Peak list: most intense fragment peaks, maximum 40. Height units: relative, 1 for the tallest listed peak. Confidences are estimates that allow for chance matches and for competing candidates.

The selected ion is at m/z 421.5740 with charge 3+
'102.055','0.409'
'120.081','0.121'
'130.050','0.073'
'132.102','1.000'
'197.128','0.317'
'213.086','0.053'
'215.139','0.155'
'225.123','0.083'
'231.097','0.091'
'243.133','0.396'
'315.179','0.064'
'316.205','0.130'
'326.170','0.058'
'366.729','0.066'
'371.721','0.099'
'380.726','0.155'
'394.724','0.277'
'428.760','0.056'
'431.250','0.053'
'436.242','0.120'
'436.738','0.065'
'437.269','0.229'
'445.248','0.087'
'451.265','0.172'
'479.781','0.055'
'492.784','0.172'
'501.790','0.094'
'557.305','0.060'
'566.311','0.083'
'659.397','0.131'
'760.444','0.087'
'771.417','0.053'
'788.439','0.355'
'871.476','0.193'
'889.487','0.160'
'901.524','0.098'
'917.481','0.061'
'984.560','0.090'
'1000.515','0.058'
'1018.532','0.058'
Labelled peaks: y1 132.102, b5 659.397, b6 788.439, b6^2+ 394.724, b7 901.524, b7^2+ 451.265, b8^2+ 501.790, b9^2+ 566.311, y2-18 243.133, b6-17 771.417, b8-18 984.560, b8-18^2+ 492.784, b9-18^2+ 557.305, a6 760.444, internal-LT-18 197.128, internal-TE-18 213.086, internal-LT 215.139, internal-TE 231.097, imm(E) 102.055, imm(F) 120.081
Likeliest peptide: KRNFLELTEL
Chance of being right: 0.99
Mods: none; Backbone bonds with an ion: 5 of 9; Organism: Homo sapiens

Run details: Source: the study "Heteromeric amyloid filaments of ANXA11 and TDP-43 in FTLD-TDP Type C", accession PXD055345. Organism of origin: Homo sapiens. Conditions of this sample: material: prefrontal cortex, sarkosyl-insoluble filament extract; clinical group: FTLD-TDP type C; extract: sarkosyl-insoluble, chymotrypsin digest; fraction: 4. Protease: chymotrypsin. The instrument was Q Exactive Plus, and the fragmentation method was HCD.